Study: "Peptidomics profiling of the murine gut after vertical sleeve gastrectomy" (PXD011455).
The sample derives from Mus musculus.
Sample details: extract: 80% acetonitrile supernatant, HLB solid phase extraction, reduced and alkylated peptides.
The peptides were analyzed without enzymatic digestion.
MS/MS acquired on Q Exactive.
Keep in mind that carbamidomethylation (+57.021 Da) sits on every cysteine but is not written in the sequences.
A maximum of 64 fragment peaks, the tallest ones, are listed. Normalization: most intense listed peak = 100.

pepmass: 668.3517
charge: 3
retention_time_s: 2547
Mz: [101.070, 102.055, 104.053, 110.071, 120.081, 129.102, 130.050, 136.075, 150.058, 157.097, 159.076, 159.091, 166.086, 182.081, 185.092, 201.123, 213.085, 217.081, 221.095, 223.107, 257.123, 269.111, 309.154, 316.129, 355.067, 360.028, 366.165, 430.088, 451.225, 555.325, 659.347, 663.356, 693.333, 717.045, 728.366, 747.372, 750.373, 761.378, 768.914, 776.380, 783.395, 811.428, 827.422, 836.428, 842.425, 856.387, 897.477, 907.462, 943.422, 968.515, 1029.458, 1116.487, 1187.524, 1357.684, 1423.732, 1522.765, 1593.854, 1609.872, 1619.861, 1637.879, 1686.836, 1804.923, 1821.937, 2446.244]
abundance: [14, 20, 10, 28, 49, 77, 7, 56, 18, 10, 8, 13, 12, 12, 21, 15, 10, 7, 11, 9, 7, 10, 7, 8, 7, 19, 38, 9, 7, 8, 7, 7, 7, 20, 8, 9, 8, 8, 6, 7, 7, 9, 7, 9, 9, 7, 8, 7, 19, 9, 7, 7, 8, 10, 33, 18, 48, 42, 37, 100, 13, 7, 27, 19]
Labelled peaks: 182.081 -> y1 +Y, 269.111 -> y2 +S, 366.165 -> y3 +P, 907.462 -> y8, 555.325 -> b5, 968.515 -> b9, 1423.732 -> b13, 768.914 -> b14^2 +I, 1637.879 -> b15 +T, 1821.937 -> b17 +PS, 1619.861 -> b15-H2O, 1804.923 -> b17-NH3, 1609.872 -> a15, 101.070 -> Imm-Q, 102.055 -> Imm-E, 136.075 -> Imm-Y
Potential peptides: {"GRVEIIANDQGNRITPSY": "90%"}
Modifications: none | Chemical formula: C85H139N27O29 | Calculated monoisotopic mass: 2002.0232 Da | Mass error: +5.0 ppm | Bonds covered: 8 of 17 | From protein: Endoplasmic reticulum chaperone BiP (Hspa5, P20029) | Protein positions: 49-66